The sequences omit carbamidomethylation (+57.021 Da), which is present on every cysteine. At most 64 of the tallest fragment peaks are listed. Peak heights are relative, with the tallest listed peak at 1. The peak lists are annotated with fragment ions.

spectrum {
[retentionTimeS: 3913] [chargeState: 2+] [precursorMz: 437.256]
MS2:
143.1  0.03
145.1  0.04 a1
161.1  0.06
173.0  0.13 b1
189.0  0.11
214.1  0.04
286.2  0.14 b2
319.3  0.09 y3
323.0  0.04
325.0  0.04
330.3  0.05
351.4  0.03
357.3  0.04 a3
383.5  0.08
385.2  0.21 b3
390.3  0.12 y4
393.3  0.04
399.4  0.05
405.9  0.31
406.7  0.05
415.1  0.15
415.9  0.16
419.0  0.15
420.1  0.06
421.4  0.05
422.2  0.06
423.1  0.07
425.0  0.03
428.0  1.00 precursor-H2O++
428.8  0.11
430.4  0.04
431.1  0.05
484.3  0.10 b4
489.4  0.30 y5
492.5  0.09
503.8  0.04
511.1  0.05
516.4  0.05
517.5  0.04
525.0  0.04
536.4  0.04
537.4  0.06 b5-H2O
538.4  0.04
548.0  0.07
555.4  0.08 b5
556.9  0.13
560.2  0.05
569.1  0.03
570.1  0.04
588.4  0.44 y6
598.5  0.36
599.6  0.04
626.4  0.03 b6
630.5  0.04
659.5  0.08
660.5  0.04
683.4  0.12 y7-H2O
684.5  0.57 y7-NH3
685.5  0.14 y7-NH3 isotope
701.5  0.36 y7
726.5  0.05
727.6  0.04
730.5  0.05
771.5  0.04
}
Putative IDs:
1. [+43.0058]-EIVVAATK | probable
Modified residues: carbamylation on the N-terminus
Calculated monoisotopic mass: 872.4967 Da
Share of listed intensity explained: 54%
Backbone bonds with an ion: 6 of 7
Protein match: Methionine-binding lipoprotein MetQ (metQ, O32167)
Location: 32-39
Organism: Bacillus subtilis
Neutral mass: 872.497 Da
Stretches of unproven order: T7-K8

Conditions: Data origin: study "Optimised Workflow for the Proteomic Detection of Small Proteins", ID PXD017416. The sample under study is from Bacillus subtilis subsp. subtilis str. 168. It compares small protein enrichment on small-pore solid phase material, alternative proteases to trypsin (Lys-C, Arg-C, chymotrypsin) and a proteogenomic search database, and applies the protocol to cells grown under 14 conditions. The sample: strain: 168 trp+; material: cells; extract: Lys-C digest; method: LTQ Orbitrap Elite, CID. Proteolytic enzyme: trypsin. Fragmentation technique: CID. Fragment m/z values are accurate only to about 0.5.